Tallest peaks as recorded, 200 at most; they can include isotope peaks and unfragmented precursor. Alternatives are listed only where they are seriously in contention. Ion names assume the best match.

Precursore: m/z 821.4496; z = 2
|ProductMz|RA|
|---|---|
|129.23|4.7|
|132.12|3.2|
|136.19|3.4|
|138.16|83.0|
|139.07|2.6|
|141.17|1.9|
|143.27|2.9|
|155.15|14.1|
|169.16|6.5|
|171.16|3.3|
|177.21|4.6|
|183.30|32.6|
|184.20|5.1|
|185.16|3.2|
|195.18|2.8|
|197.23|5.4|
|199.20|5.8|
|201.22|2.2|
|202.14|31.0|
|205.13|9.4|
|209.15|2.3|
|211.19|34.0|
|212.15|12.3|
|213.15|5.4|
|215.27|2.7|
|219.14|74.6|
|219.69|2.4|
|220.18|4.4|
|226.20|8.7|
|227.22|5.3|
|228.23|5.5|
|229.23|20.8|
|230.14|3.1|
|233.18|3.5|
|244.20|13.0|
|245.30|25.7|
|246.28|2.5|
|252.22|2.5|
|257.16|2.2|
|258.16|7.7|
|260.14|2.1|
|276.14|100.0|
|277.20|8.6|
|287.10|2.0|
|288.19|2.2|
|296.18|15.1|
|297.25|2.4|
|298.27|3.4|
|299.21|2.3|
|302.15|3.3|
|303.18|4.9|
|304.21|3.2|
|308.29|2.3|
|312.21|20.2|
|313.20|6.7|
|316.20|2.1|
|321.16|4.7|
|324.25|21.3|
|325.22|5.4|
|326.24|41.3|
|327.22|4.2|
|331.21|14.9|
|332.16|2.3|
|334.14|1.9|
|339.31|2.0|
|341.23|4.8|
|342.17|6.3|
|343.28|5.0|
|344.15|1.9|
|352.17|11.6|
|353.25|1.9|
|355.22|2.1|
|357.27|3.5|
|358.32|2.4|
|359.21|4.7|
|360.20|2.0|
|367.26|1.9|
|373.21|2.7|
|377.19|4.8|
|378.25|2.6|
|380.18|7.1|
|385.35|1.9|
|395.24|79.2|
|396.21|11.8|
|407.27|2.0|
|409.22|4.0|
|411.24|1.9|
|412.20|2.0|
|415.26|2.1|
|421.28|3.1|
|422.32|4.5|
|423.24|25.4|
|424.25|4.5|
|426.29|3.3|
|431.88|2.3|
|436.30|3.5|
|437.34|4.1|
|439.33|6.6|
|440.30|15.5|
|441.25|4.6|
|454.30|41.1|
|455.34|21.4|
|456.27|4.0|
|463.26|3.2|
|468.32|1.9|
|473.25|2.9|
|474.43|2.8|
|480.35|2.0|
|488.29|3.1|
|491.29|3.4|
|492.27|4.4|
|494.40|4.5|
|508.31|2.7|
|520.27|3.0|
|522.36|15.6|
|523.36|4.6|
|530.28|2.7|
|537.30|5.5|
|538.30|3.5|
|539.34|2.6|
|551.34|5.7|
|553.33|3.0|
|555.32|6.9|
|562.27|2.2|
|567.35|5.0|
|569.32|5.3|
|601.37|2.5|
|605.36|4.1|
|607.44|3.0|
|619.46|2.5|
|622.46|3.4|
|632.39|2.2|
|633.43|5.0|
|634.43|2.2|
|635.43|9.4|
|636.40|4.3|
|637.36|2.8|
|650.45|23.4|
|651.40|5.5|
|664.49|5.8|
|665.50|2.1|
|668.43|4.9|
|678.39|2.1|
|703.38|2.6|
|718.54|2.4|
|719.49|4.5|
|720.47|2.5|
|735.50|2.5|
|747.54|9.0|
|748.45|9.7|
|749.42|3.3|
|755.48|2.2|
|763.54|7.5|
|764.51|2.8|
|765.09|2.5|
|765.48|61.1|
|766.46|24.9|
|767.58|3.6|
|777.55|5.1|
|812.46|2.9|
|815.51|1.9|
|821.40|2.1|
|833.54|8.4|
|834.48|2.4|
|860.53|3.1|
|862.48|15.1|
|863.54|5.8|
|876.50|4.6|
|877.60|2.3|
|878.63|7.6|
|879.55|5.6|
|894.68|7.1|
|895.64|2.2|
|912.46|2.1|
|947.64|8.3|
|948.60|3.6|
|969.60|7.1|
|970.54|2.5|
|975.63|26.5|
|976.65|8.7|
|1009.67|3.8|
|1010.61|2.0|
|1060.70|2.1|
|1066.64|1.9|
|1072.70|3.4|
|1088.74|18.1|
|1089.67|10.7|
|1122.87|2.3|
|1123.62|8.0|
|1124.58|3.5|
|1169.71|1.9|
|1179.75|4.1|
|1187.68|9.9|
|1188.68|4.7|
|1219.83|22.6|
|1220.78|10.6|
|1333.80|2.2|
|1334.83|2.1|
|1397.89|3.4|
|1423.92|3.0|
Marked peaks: 132.12 y1, 245.30 y2, 455.34 y4, 894.68 y8, 1009.67 y9, 1219.83 y11, 1423.92 y13, 219.14 b2, 276.14 b3, 423.24 b4, 520.27 b5, 633.43 b6, 748.45 b7, 876.50 b8, 1072.70 b10, 1187.68 b11, 437.34 y4-H2O, 201.22 b2-H2O, 258.16 b3-H2O, 395.24 a4, 492.27 a5, 605.36 a6, 424.25 b4 isotope, 456.27 y4 isotope, 634.43 b6 isotope, 749.42 b7 isotope, 895.64 y8 isotope, 1010.61 y9 isotope, 1188.68 b11 isotope, 1220.78 y11 isotope
Likeliest peptide: AM[+15.9949]GFPLDKPVDPLLL
Confidence: secure
Monoisotopic mass: 1640.8848 Da | Bonds covered: 11 of 14 | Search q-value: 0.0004 | Precursor neutral mass: 1640.885 Da | Specificity: one end was not made by the enzyme | Stretches of unproven order: A1-M2, P9-V10, P12-L13

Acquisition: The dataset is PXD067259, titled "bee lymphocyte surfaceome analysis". Sample origin: Apis mellifera. Conditions of this sample: material: hemocytes; extract: cell-surface tryptic shaving peptides. Proteolytic enzyme: trypsin. Precursors were fragmented using HCD; instrument: Orbitrap Exploris 240. Fragment masses are of low resolution, good to about 0.5 m/z.